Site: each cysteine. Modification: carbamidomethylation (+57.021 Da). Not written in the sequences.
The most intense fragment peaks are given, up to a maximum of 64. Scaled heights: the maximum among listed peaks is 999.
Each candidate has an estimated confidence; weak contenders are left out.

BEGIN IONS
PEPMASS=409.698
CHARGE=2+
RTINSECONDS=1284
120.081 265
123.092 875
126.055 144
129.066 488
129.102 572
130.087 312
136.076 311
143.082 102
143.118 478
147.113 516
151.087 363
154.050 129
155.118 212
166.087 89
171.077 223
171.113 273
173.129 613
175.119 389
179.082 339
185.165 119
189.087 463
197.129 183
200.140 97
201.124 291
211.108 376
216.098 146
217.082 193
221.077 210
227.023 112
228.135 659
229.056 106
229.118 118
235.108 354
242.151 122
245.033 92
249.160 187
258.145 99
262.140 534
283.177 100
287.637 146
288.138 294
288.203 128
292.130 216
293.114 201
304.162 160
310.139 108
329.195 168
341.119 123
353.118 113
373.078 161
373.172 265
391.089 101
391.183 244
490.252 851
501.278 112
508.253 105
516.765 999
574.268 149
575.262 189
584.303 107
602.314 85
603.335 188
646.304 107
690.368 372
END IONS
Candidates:
* VQEAEDK [0.50]
* KDPSEDK [0.10]
Measured neutral mass: 817.381 Da
Annotation (best match):
y1	147.113
y2	262.140
y3	391.183
b2	228.135
y1-H2O	129.102
y1-NH3	130.087
y3-H2O	373.172
b2-NH3	211.108
a2	200.140

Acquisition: This sample is of Homo sapiens origin. Conditions of this sample: strain: MOLM-14; material: cells; genotype: NRAS G12C; extract: multiplexed kinase inhibitor bead enrichment. Digestion protease: trypsin. The spectra come from Q Exactive HF, and fragmentation was by HCD.